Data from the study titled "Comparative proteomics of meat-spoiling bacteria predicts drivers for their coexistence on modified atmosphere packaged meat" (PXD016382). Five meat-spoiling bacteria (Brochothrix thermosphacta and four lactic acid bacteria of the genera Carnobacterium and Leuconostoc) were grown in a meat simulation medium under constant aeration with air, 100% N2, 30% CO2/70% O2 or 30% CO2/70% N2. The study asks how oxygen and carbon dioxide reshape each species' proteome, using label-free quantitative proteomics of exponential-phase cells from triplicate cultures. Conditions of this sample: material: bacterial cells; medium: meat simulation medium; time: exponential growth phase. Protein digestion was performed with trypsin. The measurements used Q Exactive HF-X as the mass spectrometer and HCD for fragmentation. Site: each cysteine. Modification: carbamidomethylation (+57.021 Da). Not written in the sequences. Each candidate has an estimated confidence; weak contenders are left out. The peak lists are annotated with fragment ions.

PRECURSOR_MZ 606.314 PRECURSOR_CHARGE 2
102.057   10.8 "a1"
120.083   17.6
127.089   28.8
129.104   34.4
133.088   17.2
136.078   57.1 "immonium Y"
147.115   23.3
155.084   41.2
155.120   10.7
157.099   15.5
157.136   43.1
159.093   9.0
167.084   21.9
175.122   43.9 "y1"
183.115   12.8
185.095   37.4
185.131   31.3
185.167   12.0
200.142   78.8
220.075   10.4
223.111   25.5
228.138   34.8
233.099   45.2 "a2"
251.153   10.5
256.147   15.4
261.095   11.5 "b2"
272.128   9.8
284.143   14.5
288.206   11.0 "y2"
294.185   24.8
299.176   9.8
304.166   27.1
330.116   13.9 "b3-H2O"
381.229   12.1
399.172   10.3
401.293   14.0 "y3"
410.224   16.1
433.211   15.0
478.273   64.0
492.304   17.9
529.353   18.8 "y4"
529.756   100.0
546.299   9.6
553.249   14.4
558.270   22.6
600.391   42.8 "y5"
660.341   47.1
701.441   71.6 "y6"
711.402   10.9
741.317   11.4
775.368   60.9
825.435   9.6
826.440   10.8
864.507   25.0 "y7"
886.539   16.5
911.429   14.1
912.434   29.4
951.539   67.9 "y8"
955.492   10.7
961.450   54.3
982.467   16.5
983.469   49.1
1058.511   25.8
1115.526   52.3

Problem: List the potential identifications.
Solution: EMSYTAQLIR
Certainty: very high, 99%

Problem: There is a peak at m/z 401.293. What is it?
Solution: That's y3 at m/z 401.293, in other words the last 3 residues (LIR), charge 1+.

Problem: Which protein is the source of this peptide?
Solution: Glyceraldehyde-3-phosphate dehydrogenase (gap, A0A2R7ZY66, Carnobacterium divergens), residues 316 to 325.

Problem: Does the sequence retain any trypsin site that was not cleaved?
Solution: There are none.

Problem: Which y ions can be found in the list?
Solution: y1, y2, y3, y4, y5, y6, y7 and y8.